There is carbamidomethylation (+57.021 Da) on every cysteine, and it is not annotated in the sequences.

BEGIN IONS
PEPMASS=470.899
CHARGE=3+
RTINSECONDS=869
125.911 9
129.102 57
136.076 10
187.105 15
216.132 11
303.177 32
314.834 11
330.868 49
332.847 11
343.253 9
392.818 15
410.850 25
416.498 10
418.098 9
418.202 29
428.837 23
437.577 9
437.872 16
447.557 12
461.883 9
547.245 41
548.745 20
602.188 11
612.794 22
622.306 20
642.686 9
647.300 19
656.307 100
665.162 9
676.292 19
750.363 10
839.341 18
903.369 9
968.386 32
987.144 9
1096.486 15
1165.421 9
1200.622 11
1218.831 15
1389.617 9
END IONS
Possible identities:
  VSKKEYEEDGAR, 99%
PTMs: none
Chemical formula: C59H95N17O23
Calculated monoisotopic mass: 1409.6787 Da
From protein: Alpha-centractin (ACTR1A, P61163)
Location: 358-369
Protein's organism: Homo sapiens
Neutral mass: 1409.675 Da
Order taken from the database: G10-R12
Identified fragments:
ion	m/z
y3	303.177
y4	418.202
y5	547.245
y6	676.292
y7	839.341
y8	968.386
y9	1096.486
y9(2+)	548.745
y10(2+)	612.794
y11(2+)	656.307
y11(3+)	437.872
b2	187.105
y11-18(2+)	647.300
int. SK	216.132
immonium Y	136.076

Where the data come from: The material is from Homo sapiens. Fragmentation type: HCD.